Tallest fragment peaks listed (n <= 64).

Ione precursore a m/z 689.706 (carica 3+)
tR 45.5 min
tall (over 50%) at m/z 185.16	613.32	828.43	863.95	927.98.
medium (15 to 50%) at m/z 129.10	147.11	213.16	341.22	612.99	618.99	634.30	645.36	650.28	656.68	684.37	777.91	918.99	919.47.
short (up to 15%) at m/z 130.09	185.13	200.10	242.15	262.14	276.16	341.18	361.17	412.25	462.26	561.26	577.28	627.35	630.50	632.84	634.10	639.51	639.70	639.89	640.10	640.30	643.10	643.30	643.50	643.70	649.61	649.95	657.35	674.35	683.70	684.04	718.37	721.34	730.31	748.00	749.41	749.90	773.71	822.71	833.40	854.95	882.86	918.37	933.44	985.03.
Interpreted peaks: 927.98 (y17++); 863.95 (y16++); 185.16 (a2); 828.43 (y15++); 213.16 (b2); 777.91 (y14++); 919.47 (y17-NH3++); 618.99 (y17+++); 341.22 (b3); 656.68 (y18+++); 129.10 (y1-H2O); 684.37 (b8); 147.11 (y1); 412.25 (b4); 683.70 (precursor-H2O+++); 242.15 (int(IQ)); 854.95 (y16-H2O++); 627.35 (b7); 130.09 (y1-NH3); 749.41 (y13++); 200.10 (int(QA))
Plausible peptides:
1. VIQATGGGAYKFKDLIEEK (0.99)
Formula: C94H151N23O29
Theoretical neutral mass: 2066.1048 Da
From protein: 4'-phosphopantetheine phosphatase (PANK4, Q9NVE7)
Protein's organism: Homo sapiens

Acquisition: Biological source: Homo sapiens. Protein digestion was performed with trypsin. These are HCD spectra.